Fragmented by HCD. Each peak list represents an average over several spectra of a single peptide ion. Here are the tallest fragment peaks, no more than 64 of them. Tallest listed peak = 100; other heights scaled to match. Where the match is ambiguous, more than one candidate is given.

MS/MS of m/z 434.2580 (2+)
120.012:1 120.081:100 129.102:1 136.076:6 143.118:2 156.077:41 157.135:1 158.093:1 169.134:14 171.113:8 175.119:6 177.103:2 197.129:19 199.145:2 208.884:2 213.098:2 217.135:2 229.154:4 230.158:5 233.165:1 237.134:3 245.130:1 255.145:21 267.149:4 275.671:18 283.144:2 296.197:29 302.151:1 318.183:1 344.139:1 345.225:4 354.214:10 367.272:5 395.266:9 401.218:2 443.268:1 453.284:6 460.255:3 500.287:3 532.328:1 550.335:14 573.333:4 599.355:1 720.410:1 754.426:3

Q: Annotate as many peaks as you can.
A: 156.077 y1, 255.145 y2, 354.214 y3, 453.284 y4, 550.335 y5, 275.671 y5 2+, 754.426 y7, 171.113 b2, 318.183 b3, 237.134 y2-H2O, 143.118 a2, 169.134 internal PV-CO, 197.129 internal PV, 199.145 internal VV, 217.135 internal FP-CO, 245.130 internal FP, 296.197 internal PVV, 302.151 internal GFP, 395.266 internal PVVV, 401.218 internal GFPV, 443.268 internal FPVV, 120.081 immonium F

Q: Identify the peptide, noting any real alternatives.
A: LGFPVVVH (confidence 0.99)